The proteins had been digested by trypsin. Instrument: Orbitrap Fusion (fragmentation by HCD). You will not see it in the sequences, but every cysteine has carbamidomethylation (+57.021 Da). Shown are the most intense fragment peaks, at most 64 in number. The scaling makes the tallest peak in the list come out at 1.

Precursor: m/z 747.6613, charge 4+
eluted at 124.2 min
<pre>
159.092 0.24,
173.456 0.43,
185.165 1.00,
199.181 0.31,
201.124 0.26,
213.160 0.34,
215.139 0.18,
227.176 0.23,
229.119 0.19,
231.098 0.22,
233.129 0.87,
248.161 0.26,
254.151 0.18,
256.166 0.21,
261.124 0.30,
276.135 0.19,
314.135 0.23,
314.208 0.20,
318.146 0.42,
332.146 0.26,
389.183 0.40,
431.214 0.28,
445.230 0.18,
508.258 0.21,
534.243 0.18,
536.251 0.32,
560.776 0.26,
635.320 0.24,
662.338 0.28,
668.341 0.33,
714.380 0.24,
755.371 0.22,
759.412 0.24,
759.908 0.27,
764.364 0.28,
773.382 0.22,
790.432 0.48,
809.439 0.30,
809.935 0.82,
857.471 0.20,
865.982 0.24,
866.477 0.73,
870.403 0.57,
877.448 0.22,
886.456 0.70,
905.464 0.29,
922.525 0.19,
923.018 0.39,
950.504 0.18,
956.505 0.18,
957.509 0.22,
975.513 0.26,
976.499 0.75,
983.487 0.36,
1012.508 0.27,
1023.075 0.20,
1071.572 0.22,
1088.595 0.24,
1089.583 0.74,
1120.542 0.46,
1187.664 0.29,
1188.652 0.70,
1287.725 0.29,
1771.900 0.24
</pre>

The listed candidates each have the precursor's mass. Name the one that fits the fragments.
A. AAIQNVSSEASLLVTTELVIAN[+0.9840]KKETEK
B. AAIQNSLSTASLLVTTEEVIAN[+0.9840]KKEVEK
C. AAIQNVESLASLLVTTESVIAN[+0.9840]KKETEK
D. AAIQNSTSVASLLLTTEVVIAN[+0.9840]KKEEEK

AAIQNSTSVASLLLTTEVVIAN[+0.9840]KKEEEK, listed as D.

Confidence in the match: firm, 99%
Peak identities: 809.935 = y14^2 | 976.499 = y8 | 1089.583 = y9 | 866.477 = y15^2 | 1188.652 = y10 | 790.432 = y6 | 923.018 = y16^2 | 668.341 = b7-H2O | 905.464 = y7 | 1287.725 = y11 | 431.214 = internal TTEV | 662.338 = y5 | 1012.508 = b11-H2O | 759.908 = y13^2 13C | 332.146 = internal TTE | 759.412 = y13^2 | 314.135 = internal TTE-H2O | 1071.572 = y9-H2O | 755.371 = b8-H2O | 773.382 = b8 | 256.166 = b3 | 857.471 = y15-H2O^2 | 1023.075 = y18^2 | 314.208 = internal SLL | 534.243 = y4 | 445.230 = internal LTTE